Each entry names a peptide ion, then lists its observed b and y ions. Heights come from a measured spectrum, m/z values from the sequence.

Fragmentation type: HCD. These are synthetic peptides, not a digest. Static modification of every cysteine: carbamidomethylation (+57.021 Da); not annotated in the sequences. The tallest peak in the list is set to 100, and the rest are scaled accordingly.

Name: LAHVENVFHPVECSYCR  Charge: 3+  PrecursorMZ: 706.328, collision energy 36
1070.439 <100> [y8] | 874.318 <42> [y6] | 322.187 <39> [b3] | 973.387 <23> [y7]
745.276 <19> [y5] | 763.410 <15> [b7] | 1207.498 <15> [y9] | 175.119 <14> [y1]
664.341 <12> [b6] | 535.723 <11> [y8^2+] | 421.256 <7> [b4] | 585.245 <7> [y4]
604.253 <7> [y9^2+] | 910.478 <7> [b8] | 1354.567 <6> [y10] | 898.398 <5> [y14^2+]
185.128 <4> [b2] | 498.213 <4> [y3] | 550.298 <4> [b5] | 848.864 <4> [y13^2+]
335.150 <2> [y2] | 622.333 <2> [b11^2+]

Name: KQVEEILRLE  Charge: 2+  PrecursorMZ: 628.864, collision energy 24
1000.567 <100> [y8] | 1128.626 <65> [y9] | 555.338 <52> [b9^2+] | 901.499 <52> [y7]
498.795 <48> [b8^2+] | 356.229 <32> [b3] | 564.817 <32> [y9^2+] | 417.246 <31> [y3]
772.456 <30> [y6] | 530.330 <28> [y4] | 643.414 <28> [y5] | 257.161 <27> [b2]
261.145 <14> [y2] | 485.272 <14> [b4] | 614.314 <13> [b5] | 727.398 <11> [b6]
840.483 <8> [b7] | 148.060 <7> [y1] | 996.584 <3> [b8]

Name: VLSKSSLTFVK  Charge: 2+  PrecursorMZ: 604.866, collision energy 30
996.572 <100> [y9] | 498.790 <76> [y9^2+] | 781.445 <72> [y7] | 555.332 <46> [y10^2+]
213.160 <42> [b2] | 147.113 <40> [y1] | 909.540 <22> [y8] | 246.181 <18> [y2]
963.551 <16> [b9] | 694.413 <14> [y6] | 393.250 <13> [y3] | 455.274 <13> [y8^2+]
300.192 <9> [b3] | 494.297 <9> [y4] | 816.483 <8> [b8] | 1109.656 <6> [y10]
515.319 <5> [b5] | 1062.619 <5> [b10] | 428.287 <2> [b4] | 607.381 <2> [y5]
715.435 <2> [b7]

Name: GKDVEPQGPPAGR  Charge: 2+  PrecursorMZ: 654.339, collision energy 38
779.416 <100> [y8] | 301.151 <18> [b3] | 908.447 <18> [b9] | 554.305 <15> [y6]
1122.554 <14> [y11] | 186.124 <13> [b2] | 497.283 <10> [y5] | 1007.527 <10> [y10]
400.219 <8> [b4] | 529.262 <5> [b5] | 682.363 <4> [y7] | 175.119 <3> [y1]
390.212 <3> [y8^2+] | 232.140 <2> [y2]

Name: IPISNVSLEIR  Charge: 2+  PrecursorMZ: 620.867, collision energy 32
917.505 <100> [y8] | 564.325 <73> [y10^2+] | 211.144 <51> [b2] | 1030.589 <38> [y9]
617.362 <37> [y5] | 288.203 <22> [y2] | 830.473 <18> [y7] | 1127.642 <14> [y10]
716.430 <13> [y6] | 175.119 <7> [y1] | 530.330 <5> [y4] | 324.228 <4> [b3]
417.246 <4> [y3] | 411.260 <3> [b4] | 525.303 <2> [b5] | 624.372 <2> [b6]

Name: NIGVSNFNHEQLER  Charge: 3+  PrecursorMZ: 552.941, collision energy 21
715.345 <100> [y12^2+] | 228.134 <20> [b2] | 637.300 <12> [y10^2+] | 686.834 <5> [y11^2+]
285.156 <3> [b3] | 384.224 <2> [b4] | 593.784 <1> [y9^2+]

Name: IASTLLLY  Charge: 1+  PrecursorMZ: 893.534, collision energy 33
486.292 <100> [b5] | 373.208 <70> [b4] | 599.376 <35> [b6] | 185.128 <14> [b2]
295.165 <11> [y2] | 272.160 <7> [b3] | 182.081 <2> [y1] | 408.249 <2> [y3]
712.460 <2> [b7]

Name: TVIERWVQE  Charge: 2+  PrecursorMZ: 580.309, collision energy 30
959.495 <100> [y7] | 201.123 <54> [b2] | 884.499 <39> [b7] | 846.410 <28> [y6]
276.119 <14> [y2] | 148.060 <12> [y1] | 717.368 <12> [y5] | 785.430 <10> [b6]
599.351 <6> [b5] | 1012.557 <6> [b8] | 375.187 <3> [y3] | 443.250 <3> [b4]
480.251 <3> [y7^2+] | 314.207 <2> [b3] | 393.219 <2> [b6^2+]

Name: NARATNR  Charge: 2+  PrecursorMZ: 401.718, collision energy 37
175.119 <100> [y1] | 461.247 <90> [y4] | 514.273 <87> [b5] | 390.210 <35> [y3]
186.087 <12> [b2] | 289.162 <12> [y2] | 342.188 <10> [b3] | 344.696 <9> [y6^2+]
413.226 <7> [b4] | 309.178 <6> [y5^2+]

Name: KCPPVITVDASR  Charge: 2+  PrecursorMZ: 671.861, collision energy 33
527.798 <100> [y10^2+] | 1054.589 <57> [y10] | 957.536 <22> [y9] | 289.133 <16> [b2]
761.415 <14> [y7] | 333.188 <12> [y3] | 479.272 <12> [y9^2+] | 648.331 <12> [y6]
860.484 <6> [y8] | 1214.620 <4> [y11] | 175.119 <3> [y1] | 448.215 <3> [y4]
547.283 <3> [y5] | 607.814 <3> [y11^2+] | 386.186 <1> [b3]

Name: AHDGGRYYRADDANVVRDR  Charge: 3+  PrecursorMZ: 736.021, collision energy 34
175.119 <100> [y1] | 689.300 <61> [b12^2+] | 631.787 <56> [b11^2+] | 209.103 <34> [b2]
415.236 <17> [y7^2+] | 472.749 <12> [y8^2+] | 1016.473 <12> [b18^2+] | 829.464 <10> [y7]
324.130 <9> [b3] | 290.146 <6> [y2] | 538.755 <6> [b9^2+] | 958.959 <6> [b17^2+]
781.840 <5> [b14^2+] | 944.491 <5> [y8] | 999.480 <5> [y17^2+] | 831.374 <4> [b15^2+]
594.274 <3> [b6] | 880.909 <3> [b16^2+] | 1262.566 <3> [b11] | 565.781 <2> [y10^2+]
941.967 <2> [y16^2+]

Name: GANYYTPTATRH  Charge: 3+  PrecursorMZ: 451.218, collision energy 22
341.685 <100> [y6^2+] | 612.294 <94> [y10^2+] | 682.363 <82> [y6] | 473.741 <75> [y8^2+]
392.209 <61> [y7^2+] | 555.272 <54> [y9^2+] | 129.066 <46> [b2] | 783.411 <27> [y7]
243.109 <24> [b3] | 484.263 <21> [y4] | 585.310 <13> [y5] | 946.474 <13> [y8]
406.172 <10> [b4] | 156.077 <9> [y1] | 413.226 <7> [y3] | 670.283 <3> [b6]
242.635 <2> [y4^2+]

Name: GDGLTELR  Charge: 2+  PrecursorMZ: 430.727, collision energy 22
518.293 <100> [y4] | 688.399 <27> [y6] | 417.246 <14> [y3] | 173.056 <13> [b2]
230.077 <12> [b3] | 288.203 <9> [y2] | 343.161 <7> [b4] | 631.377 <6> [y5]
175.119 <3> [y1] | 444.209 <2> [b5] | 259.650 <1> [y4^2+] | 344.703 <1> [y6^2+]
402.217 <1> [y7^2+]

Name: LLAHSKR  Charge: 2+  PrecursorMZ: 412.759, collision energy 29
598.342 <100> [y5] | 299.675 <59> [y5^2+] | 356.217 <45> [y6^2+] | 264.156 <36> [y4^2+]
527.305 <31> [y4] | 227.175 <28> [b2] | 390.246 <26> [y3] | 175.119 <19> [y1]
711.426 <15> [y6] | 303.214 <3> [y2] | 435.271 <3> [b4] | 522.303 <1> [b5]
650.398 <1> [b6]